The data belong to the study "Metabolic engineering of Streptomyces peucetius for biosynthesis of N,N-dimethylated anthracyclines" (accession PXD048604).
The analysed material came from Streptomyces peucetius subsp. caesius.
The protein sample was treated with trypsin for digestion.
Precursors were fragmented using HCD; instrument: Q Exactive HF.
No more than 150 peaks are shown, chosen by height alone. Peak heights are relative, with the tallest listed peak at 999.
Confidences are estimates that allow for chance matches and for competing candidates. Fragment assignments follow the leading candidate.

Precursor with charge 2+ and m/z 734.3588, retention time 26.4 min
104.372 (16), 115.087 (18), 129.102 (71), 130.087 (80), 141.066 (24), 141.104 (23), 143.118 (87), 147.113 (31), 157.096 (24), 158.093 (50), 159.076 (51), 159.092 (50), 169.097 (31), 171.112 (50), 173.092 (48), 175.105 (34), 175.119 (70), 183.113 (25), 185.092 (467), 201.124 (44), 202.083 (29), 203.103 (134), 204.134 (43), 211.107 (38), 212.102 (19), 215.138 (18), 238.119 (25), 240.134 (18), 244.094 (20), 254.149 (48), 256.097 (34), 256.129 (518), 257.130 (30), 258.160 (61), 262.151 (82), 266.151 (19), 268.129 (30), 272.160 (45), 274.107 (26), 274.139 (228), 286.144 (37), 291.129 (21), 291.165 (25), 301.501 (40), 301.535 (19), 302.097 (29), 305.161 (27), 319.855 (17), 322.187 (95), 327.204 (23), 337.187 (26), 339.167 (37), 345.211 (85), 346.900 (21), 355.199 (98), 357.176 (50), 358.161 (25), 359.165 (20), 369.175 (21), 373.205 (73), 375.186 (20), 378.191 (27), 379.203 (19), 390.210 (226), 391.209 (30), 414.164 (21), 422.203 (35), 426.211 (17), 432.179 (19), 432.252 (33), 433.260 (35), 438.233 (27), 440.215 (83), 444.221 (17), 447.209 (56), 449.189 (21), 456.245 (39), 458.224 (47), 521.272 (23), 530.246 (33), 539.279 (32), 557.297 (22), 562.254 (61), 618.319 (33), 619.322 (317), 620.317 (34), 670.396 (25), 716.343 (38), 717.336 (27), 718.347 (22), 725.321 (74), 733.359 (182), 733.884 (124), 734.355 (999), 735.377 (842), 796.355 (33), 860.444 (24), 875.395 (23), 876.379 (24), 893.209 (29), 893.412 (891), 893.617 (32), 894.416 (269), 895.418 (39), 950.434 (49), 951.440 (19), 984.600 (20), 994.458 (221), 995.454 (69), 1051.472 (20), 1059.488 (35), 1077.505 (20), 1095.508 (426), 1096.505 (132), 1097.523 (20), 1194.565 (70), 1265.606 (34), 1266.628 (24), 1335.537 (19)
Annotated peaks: y1 +R (175.119) | y4 +TGG (390.210) | y6 +GD (562.254) | y7 +Y (725.321) | y8 +A (796.355) | y9 +P (893.412) | y9^2 (447.209) | y10 +T (994.458) | y11 +T (1095.508) | y12 +V (1194.565) | y13 +A (1265.606) | b2 +TT (203.103) | b3 +A (274.139) | b4 +V (373.205) | y1-17 (158.093) | y9-18 (875.395) | y9-17 (876.379) | y11-18 (1077.505) | b2-18 (185.092) | b3-18 (256.129) | b4-18 (355.199) | b5-18 (456.245) | b6-18 (557.297) | a2 (175.105) | a4 (345.211) | p^2 (734.355) | int TG-18 (141.066) | int PA-28 (141.104) | int AV-28 (143.118) | int TG (159.076) | int PA (169.097) | int AV (171.112) | int TA (173.092) | int VT-18 (183.113) | int VT (201.124) | int TAV-18 (254.149) | int TAV (272.160) | b3-18+i (257.130) | y9+i (894.416) | y9+2i (895.418) | y10+i (995.454) | y11+i (1096.505)
Proposed peptide: TTAVTTPAYGDTGGR (firm)
PTMs: none
Error: +2.0 ppm
Cleavages seen: 10 of 14
Residues the ladder does not order: G10-D11, T12-G14